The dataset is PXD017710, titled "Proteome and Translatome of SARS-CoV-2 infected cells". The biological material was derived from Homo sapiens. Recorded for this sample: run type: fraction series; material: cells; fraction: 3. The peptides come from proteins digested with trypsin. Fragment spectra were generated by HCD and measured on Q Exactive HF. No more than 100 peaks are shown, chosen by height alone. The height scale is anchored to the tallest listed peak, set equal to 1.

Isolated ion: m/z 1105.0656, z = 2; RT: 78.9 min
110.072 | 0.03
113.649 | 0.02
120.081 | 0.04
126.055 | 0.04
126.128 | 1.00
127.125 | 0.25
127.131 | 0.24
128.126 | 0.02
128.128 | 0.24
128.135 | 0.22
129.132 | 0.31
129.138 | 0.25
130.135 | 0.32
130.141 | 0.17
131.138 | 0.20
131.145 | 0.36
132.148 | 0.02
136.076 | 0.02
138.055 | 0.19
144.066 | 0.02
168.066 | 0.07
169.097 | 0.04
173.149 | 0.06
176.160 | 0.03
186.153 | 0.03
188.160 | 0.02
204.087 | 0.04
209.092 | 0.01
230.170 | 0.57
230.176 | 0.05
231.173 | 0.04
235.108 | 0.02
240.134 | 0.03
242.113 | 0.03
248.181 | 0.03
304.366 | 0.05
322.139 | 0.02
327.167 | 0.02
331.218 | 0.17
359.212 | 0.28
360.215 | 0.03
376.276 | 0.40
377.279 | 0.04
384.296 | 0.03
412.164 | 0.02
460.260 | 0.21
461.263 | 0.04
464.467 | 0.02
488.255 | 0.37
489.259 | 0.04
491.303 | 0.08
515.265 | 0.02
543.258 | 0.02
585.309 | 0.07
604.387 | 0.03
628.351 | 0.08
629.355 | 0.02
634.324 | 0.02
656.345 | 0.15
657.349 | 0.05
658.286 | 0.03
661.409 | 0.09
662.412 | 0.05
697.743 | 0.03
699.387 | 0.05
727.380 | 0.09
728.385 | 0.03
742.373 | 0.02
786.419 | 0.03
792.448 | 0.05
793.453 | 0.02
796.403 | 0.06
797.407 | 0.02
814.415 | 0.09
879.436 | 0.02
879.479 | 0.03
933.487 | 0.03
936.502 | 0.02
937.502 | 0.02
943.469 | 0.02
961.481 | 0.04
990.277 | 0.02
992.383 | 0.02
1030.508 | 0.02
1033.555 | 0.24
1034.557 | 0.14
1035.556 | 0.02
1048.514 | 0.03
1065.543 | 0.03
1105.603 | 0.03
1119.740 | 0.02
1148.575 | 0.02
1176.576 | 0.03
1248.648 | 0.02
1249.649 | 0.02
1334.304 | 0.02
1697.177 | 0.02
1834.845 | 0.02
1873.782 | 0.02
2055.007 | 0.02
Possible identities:
* (tmt)-EEPAASFSQPGSMGLDK(tmt)	99%
PTMs: a TMT 6/10/11-plex tag on the N-terminus and a TMT 6/10/11-plex tag on K17
Elemental formula: C90[13C]8H155N21[15N]2O32S
Precursor mass error: +1.3 ppm
Cleavages seen: 16 of 16
Precursor neutral mass: 2208.117 Da
Specificity: one end was not made by the enzyme
Stretches of unproven order: none
Annotated peaks:
- F immonium, 120.08
- tag reporter, 126.13
- tag reporter, 127.13
- tag reporter, 127.13
- tag reporter, 128.13
- tag reporter, 128.13
- tag reporter, 128.14
- tag reporter, 129.13
- tag reporter, 129.14
- tag reporter, 130.14
- tag reporter, 130.14
- tag reporter, 131.14
- tag reporter, 131.15
- tag reporter isotope, 132.15
- int PA, 169.10
- intact tag, 230.17
- intact tag isotope, 231.17
- int SF, 235.11
- int PAA, 240.13
- int PGS, 242.11
- int SFS, 322.14
- int PAAS, 327.17
- a(1)+, 331.22
- b(1)+, 359.21
- b(1)+ isotope, 360.22
- y(1)+, 376.28
- y(1)+ isotope, 377.28
- a(2)+, 460.26
- a(2)+ isotope, 461.26
- b(2)+, 488.26
- b(2)+ isotope, 489.26
- y(2)+, 491.30
- int PGSMGL, 543.26
- b(3)+, 585.31
- y(3)+, 604.39
- a(4)+, 628.35
- a(4)+ isotope, 629.36
- b(4)+, 656.35
- b(4)+ isotope, 657.35
- y(4)+, 661.41
- y(4)+ isotope, 662.41
- a(5)+, 699.39
- b(5)+, 727.38
- b(5)+ isotope, 728.39
- a(6)+, 786.42
- y(5)+, 792.45
- y(5)+ isotope, 793.45
- b(6)-H2O+, 796.40
- b(6)-H2O+ isotope, 797.41
- b(6)+, 814.42
- y(6)+, 879.48
- a(7)+, 933.49
- y(7)+, 936.50
- y(7)+ isotope, 937.50
- b(7)-H2O+, 943.47
- b(7)+, 961.48
- b(8)-H2O+, 1030.51
- y(8)+, 1033.56
- y(8)+ isotope, 1034.56
- y(8)+ 2nd isotope, 1035.56
- b(8)+, 1048.51
- a(9)+, 1148.58
- b(9)+, 1176.58
- y(10)+, 1248.65
- y(10)+ isotope, 1249.65